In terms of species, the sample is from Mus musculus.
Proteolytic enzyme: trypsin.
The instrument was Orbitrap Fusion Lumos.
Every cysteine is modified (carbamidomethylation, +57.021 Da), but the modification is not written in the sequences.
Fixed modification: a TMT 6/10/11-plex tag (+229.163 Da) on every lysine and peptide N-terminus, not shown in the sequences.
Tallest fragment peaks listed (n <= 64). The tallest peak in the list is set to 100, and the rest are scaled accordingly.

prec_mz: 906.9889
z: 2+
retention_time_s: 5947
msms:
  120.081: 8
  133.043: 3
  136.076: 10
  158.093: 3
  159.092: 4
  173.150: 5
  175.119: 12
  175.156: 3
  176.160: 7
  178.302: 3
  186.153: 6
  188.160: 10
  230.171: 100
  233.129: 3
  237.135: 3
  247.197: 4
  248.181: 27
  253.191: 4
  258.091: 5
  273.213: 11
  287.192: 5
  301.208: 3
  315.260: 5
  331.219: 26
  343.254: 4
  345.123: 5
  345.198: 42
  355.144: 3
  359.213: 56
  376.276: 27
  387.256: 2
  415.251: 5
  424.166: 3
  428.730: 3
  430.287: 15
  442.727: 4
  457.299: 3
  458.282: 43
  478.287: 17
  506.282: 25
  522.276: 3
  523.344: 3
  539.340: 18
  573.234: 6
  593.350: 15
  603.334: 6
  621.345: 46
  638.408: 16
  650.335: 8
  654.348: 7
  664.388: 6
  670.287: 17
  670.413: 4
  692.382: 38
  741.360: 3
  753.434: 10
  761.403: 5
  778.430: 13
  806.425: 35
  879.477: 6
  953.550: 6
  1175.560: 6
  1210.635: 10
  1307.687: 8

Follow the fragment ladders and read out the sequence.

Precursor (2+) at m/z 906.9889: neutral mass 1811.963 Da.

y series, read from the C-terminus, beginning at water plus a proton (19.018):
y1 376.276: +357.258 = K(+229.16)
y2 539.340: +163.064 = Y
y3 638.408: +99.068 = V
y4 753.434: +115.026 = D
y6 953.550: +200.116 = a mass that would fit L/I + S, or T + V
y8 1210.635: +257.085 = a mass that would fit C(+57.02) + P, or E + Q
y9 1307.687: +97.052 = P
How far from the last y ion to MH+? 505.28 = a mass that would fit E + F, after taking off the terminal +229.16

b ladder as read from the N-terminus, with a proton (1.007) as the base:
b1 359.213: +358.206 = E with the terminal +229.16
b2 506.282: +147.069 = F
b3 603.334: +97.052 = P
b(n) 1175.560: +572.226 = residues left unassigned
From the end of the b ladder to the whole peptide (MH+, less water): 619.40 = residues left unassigned

So far the sequence reads EFP(257.085 Da)(200.116 Da)DVYK, with masses in place of the unread parts.

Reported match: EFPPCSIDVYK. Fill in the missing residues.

257.085: PC[+57.0215], 257.083 by calculation
200.116: SI, 200.116 by calculation
Total: 1811.953 Da calculated, 1811.963 Da from the precursor.

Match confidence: 0.99
Peak assignments:
376.276: y1
539.340: y2
638.408: y3
753.434: y4
953.550: y6
1210.635: y8
1307.687: y9
654.348: y9++
359.213: b1
506.282: b2
603.334: b3
1175.560: b8
331.219: a1
478.287: a2
345.123: internal PCS
355.144: internal PPC
573.234: internal PCSID
670.287: internal PPCSID
120.081: Imm-F
133.043: Imm-C(cam)
136.076: Imm-Y
230.171: whole tag